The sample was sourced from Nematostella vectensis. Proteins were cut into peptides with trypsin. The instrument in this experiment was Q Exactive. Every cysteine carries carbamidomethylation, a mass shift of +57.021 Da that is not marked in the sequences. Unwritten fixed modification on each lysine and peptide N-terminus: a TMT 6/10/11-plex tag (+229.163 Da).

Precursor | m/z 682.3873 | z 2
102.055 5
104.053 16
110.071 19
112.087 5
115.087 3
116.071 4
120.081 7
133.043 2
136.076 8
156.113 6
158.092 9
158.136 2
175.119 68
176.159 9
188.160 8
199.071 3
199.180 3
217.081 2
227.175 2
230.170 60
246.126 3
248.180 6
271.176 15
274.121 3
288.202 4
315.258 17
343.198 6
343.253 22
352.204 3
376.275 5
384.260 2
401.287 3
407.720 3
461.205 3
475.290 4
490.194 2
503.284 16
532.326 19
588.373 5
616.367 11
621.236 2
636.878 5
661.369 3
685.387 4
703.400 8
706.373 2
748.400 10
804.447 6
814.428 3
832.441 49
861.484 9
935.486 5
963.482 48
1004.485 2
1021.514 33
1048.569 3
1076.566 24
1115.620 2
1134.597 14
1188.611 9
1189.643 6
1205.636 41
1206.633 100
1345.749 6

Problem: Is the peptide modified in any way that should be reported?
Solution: No, there is none to report.

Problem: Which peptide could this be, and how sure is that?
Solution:
#1 LCISEMIIR [0.99]

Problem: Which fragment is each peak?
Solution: 175.119 y_1 | 230.170 cleaved tag | 832.441 b_5 | 963.482 b_6 | 1021.514 y_8 | 1076.566 b_7 | 343.253 b_1 | 532.326 y_4 | 315.258 a_1 | 104.053 Imm-M | 503.284 b_2 | 271.176 y_2-NH3 | 616.367 b_3 | 748.400 y_6 | 861.484 y_7 | 158.092 y_1-NH3 | 703.400 b_4 | 804.447 a_5 | 1189.643 b_8 | 588.373 a_3 | 102.055 Imm-E | 935.486 a_6 | 112.087 Imm-R-NH3 | 288.202 y_2 | 475.290 a_2 | 685.387 b_4-H2O | 661.369 y_5 | 1048.569 a_7 | 199.180 int(II-CO) | 401.287 y_3 | 199.071 int(SE-H2O) | 814.428 b_5-H2O | 461.205 int(ISEM) | 274.121 int(CI) | 246.126 int(CI-CO) | 227.175 int(II) | 217.081 int(SE) | 490.194 int(CISE) | 133.043 Imm-C(cam) | 384.260 y_3-NH3 | 1004.485 y_8-NH3

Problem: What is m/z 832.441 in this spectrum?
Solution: It is b_5 at m/z 832.441: the first 5 residues (LCISE), charge 1+.